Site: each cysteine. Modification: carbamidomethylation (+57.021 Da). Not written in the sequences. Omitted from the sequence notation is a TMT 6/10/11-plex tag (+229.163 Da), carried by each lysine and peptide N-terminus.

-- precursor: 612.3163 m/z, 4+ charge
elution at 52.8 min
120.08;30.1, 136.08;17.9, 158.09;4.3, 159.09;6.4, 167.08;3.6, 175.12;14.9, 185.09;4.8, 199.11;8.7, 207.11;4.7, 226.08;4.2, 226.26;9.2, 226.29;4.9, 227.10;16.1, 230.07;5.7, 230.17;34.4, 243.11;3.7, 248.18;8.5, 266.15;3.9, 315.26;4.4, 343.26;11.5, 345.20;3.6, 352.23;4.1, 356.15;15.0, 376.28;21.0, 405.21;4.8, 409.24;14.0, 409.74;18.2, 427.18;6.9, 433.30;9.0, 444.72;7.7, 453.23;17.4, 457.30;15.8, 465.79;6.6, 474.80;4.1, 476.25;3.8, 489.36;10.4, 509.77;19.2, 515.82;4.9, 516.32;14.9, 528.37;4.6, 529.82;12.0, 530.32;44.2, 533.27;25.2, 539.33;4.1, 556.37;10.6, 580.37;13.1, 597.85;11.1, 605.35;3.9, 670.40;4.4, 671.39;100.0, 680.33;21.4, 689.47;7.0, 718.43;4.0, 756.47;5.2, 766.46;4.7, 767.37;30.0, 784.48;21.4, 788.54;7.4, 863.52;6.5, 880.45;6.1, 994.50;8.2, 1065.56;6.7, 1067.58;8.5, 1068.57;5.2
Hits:
1) INVDIPEEANQNLSFGATER, very strong
Elemental formula: C102[13C]4H169N28[15N]O37 | Precursor mass error: +0.9 ppm | Intensity explained: 54% | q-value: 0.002 | Protein's organism: Homo sapiens
Peak annotations:
| m/z | ion |
|---|---|
| 671.39 | b4 |
| 230.17 | intact tag |
| 120.08 | imm(F) |
| 767.37 | y7 |
| 533.27 | y5 |
| 784.48 | b5 |
| 680.33 | y6 |
| 227.10 | int. PE |
| 457.30 | b2 |
| 356.15 | int. PEE |
| 175.12 | y1 |
| 343.26 | b1 |
| 556.37 | b3 |
| 199.11 | int. PE-CO |
| 994.50 | y9 |
| 427.18 | int. PEEA |
| 863.52 | b6-H2O |
| 880.45 | y8 |
| 405.21 | y3 |
| 766.46 | b5-H2O |
| 528.37 | a3 |
| 315.26 | a1 |
| 158.09 | y1-NH3 |
| 539.33 | b3-NH3 |
| 476.25 | y4 |
| 243.11 | int. NQ |

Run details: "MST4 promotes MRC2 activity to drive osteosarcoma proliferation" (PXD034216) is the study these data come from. Taxonomy: Homo sapiens. Sample details: strain: SaOS-2; material: osteosarcoma cells; tmt mix: MST4 overexpression and empty vector control, three replicates each. The digest was prepared with trypsin. The instrument was Orbitrap Fusion, and the fragmentation method was HCD.